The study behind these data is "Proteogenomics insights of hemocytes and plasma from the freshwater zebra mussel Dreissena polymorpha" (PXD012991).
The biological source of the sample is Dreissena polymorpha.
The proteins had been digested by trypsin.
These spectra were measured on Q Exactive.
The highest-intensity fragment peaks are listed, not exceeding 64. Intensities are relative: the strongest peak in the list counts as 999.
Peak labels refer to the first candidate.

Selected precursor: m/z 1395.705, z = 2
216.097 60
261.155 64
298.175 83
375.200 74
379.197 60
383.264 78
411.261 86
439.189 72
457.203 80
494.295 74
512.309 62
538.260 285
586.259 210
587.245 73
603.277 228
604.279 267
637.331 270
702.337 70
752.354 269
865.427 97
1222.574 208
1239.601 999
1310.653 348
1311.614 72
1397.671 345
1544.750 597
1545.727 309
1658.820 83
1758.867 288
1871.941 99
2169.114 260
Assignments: 261.16 -> y2 +NK, 375.20 -> y3 +N, 538.26 -> y4 +Y, 637.33 -> y5 +V, 752.35 -> y6 +D, 865.43 -> y7 +L, 1239.60 -> y10 +PNY, 1310.65 -> y11 +A, 1397.67 -> y12 +S, 1544.75 -> y13 +F, 1758.87 -> y15 +TI, 1871.94 -> y16 +I, 2169.11 -> y19 +PSL, 216.10 -> b2 +SQ, 1222.57 -> y10-NH3, 457.20 -> b5-H2O, 604.28 -> b6-H2O, 298.18 -> int PSL, 411.26 -> int PSLI, 512.31 -> int PSLIT, 603.28 -> int PNYLD
First choice: SQTTGFPSLITIFSAPNYLDVYNNK
ID confidence: very high
Competing matches: n/a
Mods: none | Molecular formula: C128H192N30O40 | Calculated monoisotopic mass: 2789.3912 Da | Intensity explained: 82% | Bonds covered: 14 of 24 | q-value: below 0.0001 | Protein's organism: Dreissena polymorpha | Precursor neutral mass: 2789.395 Da | Stretches of unproven order: S1-Q2, T3-F6, P7-L9, T11-I12, P16-Y18, N24-K25